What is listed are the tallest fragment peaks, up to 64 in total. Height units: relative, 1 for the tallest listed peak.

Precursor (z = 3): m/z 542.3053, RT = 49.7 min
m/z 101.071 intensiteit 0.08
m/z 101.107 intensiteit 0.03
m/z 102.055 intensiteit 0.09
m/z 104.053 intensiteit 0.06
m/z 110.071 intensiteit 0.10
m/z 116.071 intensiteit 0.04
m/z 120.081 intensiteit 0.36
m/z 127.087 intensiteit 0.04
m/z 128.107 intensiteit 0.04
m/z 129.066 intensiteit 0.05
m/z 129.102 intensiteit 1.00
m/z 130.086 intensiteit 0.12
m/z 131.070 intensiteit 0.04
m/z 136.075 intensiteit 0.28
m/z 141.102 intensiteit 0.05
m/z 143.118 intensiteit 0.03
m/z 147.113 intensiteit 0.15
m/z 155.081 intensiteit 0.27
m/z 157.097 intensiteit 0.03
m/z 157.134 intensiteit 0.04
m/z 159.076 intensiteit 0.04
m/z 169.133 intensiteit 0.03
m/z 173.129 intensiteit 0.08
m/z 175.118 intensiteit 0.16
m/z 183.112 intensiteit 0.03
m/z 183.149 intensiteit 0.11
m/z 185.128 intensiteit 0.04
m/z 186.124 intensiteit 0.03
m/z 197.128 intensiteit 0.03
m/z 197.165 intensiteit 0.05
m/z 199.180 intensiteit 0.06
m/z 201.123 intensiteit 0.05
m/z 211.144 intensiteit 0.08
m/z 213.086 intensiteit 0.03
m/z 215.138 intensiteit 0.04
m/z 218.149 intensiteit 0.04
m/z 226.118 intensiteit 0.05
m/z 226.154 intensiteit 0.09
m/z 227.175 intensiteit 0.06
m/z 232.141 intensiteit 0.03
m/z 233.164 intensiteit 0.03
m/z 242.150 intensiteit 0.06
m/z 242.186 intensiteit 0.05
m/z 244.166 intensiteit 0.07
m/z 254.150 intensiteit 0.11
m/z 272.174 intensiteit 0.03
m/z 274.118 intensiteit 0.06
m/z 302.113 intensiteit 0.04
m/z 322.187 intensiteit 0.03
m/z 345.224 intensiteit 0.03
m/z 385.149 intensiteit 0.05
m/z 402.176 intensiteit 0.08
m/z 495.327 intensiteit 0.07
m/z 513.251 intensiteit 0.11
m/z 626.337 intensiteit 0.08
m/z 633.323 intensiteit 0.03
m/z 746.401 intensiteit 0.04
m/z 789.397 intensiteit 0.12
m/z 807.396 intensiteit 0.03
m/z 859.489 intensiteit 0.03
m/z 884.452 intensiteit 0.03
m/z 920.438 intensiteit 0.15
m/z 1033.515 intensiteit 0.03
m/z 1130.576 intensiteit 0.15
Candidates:
* KIPGVPIMYLSNHR (prob. 99%)
Mods: none | Calculated mass: 1623.8919 Da | Precursor mass error: +1.3 ppm | Bond coverage: 8 of 13 | Protein match: rRNA-processing protein FCF1 homolog (Fcf1, Q9CTH6) | Protein positions: 170-183 | Species: Mus musculus | Observed mass: 1623.894 Da | Residues whose order the peaks leave open: K1-I2, P3-V5, S11-H13
Peaks accounted for:
* 101.107 = a1
* 104.053 = imm. M
* 110.071 = imm. H
* 136.075 = imm. Y
* 175.118 = y1
* 242.186 = b2
* 254.150 = int(PGV)
* 495.327 = b5
* 513.251 = y4
* 626.337 = y5
* 789.397 = y6
* 920.438 = y7
* 1033.515 = y8
* 1130.576 = y9

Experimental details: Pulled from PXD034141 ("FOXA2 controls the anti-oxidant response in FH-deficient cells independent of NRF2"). The sample derives from Mus musculus. Experimental condition: strain: Fh1fl/fl cell line; material: cells; genotype: wild type (Fh1 floxed); time: 48 hours culture; extract: RIME immunoprecipitation, on-bead tryptic digest. Digest: trypsin. Fragment spectra were generated by HCD and measured on Q Exactive HF.